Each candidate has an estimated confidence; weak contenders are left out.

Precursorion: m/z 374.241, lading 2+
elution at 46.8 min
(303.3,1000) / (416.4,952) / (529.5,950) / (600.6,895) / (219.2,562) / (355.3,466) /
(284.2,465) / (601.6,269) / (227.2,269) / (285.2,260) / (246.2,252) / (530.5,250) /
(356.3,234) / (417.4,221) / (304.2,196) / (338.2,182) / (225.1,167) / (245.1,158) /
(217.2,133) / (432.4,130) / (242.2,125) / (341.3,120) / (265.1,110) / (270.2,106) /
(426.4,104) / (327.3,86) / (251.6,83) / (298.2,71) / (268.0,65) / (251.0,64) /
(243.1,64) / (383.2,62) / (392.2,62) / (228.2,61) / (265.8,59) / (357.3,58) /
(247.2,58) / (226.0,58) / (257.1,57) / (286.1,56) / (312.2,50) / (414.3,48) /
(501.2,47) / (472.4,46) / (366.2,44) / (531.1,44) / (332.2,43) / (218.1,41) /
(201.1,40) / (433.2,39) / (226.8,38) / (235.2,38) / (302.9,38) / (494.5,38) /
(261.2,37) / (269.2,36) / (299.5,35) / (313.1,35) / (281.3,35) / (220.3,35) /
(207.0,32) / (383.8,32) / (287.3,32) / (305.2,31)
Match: FAIIGVK 99%
PTMs: none; Elemental formula: C37H62N8O8; Theoretical neutral mass: 746.4691 Da; Share of listed intensity explained: 51%; Neutral mass: 746.467 Da; Residues whose order the peaks leave open: V6-K7
Assigned peaks: {"246.2": "y2", "303.3": "y3", "416.4": "y4", "529.5": "y5", "600.6": "y6", "219.2": "b2", "332.2": "b3", "417.4": "y4 isotope", "530.5": "y5 isotope", "601.6": "y6 isotope"}

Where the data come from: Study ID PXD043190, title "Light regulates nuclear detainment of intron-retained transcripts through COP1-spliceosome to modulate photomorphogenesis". Material from Arabidopsis thaliana was analysed. Sample details: genotype: DCS4 overexpression (Flag tag); treatment: immunoprecipitation bait DCS4 (Flag tag). For digestion, trypsin was used. Mass spectrometer Orbitrap Fusion, fragmentation HCD. Fragment tolerance: 0.5 m/z.